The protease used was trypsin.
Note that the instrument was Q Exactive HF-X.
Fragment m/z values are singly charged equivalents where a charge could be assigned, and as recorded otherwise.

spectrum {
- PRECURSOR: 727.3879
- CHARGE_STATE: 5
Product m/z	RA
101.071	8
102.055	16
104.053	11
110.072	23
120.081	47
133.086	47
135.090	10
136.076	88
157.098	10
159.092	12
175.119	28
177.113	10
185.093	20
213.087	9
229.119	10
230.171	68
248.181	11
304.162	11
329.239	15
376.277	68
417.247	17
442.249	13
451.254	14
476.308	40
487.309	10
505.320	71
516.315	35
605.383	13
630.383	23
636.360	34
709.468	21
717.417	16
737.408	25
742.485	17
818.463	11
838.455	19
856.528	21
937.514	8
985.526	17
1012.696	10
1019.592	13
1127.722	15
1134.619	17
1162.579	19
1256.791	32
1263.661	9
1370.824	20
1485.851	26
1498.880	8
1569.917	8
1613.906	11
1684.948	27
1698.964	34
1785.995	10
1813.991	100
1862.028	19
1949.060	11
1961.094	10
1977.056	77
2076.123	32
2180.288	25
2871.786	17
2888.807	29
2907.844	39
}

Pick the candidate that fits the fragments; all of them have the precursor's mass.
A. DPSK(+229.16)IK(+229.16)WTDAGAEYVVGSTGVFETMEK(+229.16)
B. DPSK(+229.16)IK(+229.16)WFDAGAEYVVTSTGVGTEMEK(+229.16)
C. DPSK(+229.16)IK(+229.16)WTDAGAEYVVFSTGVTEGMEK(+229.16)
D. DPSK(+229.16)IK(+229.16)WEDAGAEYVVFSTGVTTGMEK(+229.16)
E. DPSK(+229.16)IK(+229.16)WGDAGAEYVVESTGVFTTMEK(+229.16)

The answer is DPSK(+229.16)IK(+229.16)WGDAGAEYVVESTGVFTTMEK(+229.16), option E. Counting the matched b and y ions gives 6 for A, 6 for B, 6 for C, 6 for D and 15 for E.

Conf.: 99%
Fragment annotation: 1813.991 = b(13), 136.076 = Imm-Y, 1977.056 = b(14), 505.320 = y(2), 376.277 = y(1), 230.171 = tag ion, 120.081 = Imm-F, 636.360 = y(3), 2076.123 = b(15), 1684.948 = b(12), 1485.851 = b(9), 737.408 = y(4), 1370.824 = b(8), 185.093 = a(2), 838.455 = y(5), 985.526 = y(6), 102.055 = Imm-E, 1127.722 = b(6), 159.092 = Imm-W, 304.162 = GVF internal, 104.053 = Imm-M, 1949.060 = a(14), 1613.906 = b(11), 1012.696 = PSK(+229.16)IK(+229.16) internal, 157.098 = GV internal, 229.119 = VE internal, 487.309 = y(2)-H2O, 1785.995 = a(13), 213.087 = b(2)